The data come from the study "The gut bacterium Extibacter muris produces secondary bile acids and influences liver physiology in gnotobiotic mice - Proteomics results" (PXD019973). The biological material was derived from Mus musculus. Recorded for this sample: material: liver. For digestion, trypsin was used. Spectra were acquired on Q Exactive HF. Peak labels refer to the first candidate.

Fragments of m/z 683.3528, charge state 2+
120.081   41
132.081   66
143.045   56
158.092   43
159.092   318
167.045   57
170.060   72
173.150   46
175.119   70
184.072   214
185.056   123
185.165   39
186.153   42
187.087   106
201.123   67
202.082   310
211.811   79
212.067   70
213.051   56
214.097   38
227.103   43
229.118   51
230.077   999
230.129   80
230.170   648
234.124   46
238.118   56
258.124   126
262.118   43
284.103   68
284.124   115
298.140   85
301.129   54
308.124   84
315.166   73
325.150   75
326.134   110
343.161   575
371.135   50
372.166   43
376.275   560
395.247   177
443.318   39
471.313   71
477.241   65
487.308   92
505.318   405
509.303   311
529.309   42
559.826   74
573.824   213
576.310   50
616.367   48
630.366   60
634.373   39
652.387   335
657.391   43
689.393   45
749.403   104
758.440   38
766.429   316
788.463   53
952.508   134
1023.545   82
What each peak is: 376.275 = y1 +K(+229.16) | 505.318 = y2 +E | 652.387 = y3 +F | 766.429 = y4 +N | 952.508 = y5 +W | 1023.545 = y6 +A | 230.077 = b2 +ND | 343.161 = b3 +I | 487.308 = y2-H2O | 634.373 = y3-H2O | 749.403 = y4-NH3 | 212.067 = b2-H2O | 213.051 = b2-NH3 | 325.150 = b3-H2O | 326.134 = b3-NH3 | 202.082 = a2 | 315.166 = a3 | 201.123 = int(DI-CO) | 229.118 = int(DI) | 230.129 = int(AW-CO) | 234.124 = int(NF-CO) | 258.124 = int(AW) | 262.118 = int(NF) | 301.129 = int(WN) | 372.166 = int(AWN) | 120.081 = F immonium | 159.092 = W immonium | 230.170 = intact tag
Candidate: NDIAWNFEK(+229.16) 0.99
Molecular formula: C60[13C]4H93N14[15N]O18
Theoretical neutral mass: 1364.6928 Da
Precursor error: -1.2 ppm
Explained intensity: 67%
Cleavages seen: 7 of 8
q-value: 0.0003
Taxon: Mus musculus
Observed mass: 1364.691 Da
Residues the ladder does not order: N1-D2